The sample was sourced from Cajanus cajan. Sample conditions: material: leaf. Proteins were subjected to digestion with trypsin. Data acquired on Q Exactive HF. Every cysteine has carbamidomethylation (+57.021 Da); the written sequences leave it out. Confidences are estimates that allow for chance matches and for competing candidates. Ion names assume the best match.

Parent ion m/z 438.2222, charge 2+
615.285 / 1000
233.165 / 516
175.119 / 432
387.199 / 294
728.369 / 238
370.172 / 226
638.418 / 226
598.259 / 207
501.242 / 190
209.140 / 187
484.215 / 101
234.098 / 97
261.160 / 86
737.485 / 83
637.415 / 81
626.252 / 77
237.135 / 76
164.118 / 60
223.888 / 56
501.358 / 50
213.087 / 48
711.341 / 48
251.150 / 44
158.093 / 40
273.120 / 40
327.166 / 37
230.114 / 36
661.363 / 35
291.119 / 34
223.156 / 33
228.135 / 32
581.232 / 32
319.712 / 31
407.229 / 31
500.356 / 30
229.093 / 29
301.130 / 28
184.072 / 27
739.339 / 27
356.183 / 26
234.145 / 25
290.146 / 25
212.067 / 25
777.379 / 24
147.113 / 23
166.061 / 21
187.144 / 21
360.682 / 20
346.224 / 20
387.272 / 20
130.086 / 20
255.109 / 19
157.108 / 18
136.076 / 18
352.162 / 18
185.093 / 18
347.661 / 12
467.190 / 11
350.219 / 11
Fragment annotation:
175.119 → y1
290.146 → y2
387.199 → y3
501.242 → y4
615.285 → y5
728.369 → y6
261.160 → b2
157.108 → y1-H2O
158.093 → y1-NH3
273.120 → y2-NH3
370.172 → y3-NH3
484.215 → y4-NH3
598.259 → y5-NH3
711.341 → y6-NH3
233.165 → a2
185.093 → PD-CO internal
213.087 → PD internal
228.135 → LN internal
229.093 → NN internal
Top candidate: FLNNPDR
Probability: 0.99
Explained intensity: 67%; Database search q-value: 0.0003; Source protein: Lipoxygenase (KK1_043046, A0A151R074); Location: 793-799; Residues whose order the peaks leave open: none